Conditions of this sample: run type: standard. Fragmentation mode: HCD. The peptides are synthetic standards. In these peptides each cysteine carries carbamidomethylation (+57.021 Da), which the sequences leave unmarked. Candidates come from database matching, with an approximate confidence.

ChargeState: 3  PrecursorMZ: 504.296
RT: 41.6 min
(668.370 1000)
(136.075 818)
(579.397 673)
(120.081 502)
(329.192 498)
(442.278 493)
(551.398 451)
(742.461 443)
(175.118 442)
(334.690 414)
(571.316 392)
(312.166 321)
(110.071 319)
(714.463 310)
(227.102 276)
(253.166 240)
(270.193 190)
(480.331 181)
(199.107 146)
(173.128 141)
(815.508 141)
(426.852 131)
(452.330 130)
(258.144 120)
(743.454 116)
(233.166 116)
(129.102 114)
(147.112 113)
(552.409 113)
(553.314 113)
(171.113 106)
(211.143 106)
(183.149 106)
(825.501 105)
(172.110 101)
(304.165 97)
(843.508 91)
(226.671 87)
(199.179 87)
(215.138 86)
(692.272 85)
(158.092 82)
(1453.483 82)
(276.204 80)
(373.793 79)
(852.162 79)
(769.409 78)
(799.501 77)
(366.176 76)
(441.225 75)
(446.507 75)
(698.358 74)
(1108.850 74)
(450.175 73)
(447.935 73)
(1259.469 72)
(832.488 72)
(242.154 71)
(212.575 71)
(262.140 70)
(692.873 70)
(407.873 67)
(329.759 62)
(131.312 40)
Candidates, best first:
1) LRPLVYTPELPGR (99%)
Elemental formula: C70H115N19O18
Calculated mass: 1509.8667 Da
Backbone bonds with an ion: 9 of 12
Order not shown by the fragments: L1-R2, P3-L4, P11-G12
Ions assigned: 136.075 = immonium Y | 158.092 = y1-NH3 | 171.113 = int. TP-CO | 175.118 = y1 | 183.149 = int. PL-CO | 199.107 = int. TP | 211.143 = int. PL | 227.102 = int. PE | 253.166 = b2-NH3 | 270.193 = b2 | 312.166 = y3-NH3 | 329.192 = y3 | 334.690 = y6^2+ | 442.278 = y4 | 480.331 = b4 | 551.398 = a5 | 553.314 = y5-H2O | 571.316 = y5 | 579.397 = b5 | 668.370 = y6 | 714.463 = a6 | 742.461 = b6 | 769.409 = y7 | 815.508 = a7 | 825.501 = b7-H2O | 843.508 = b7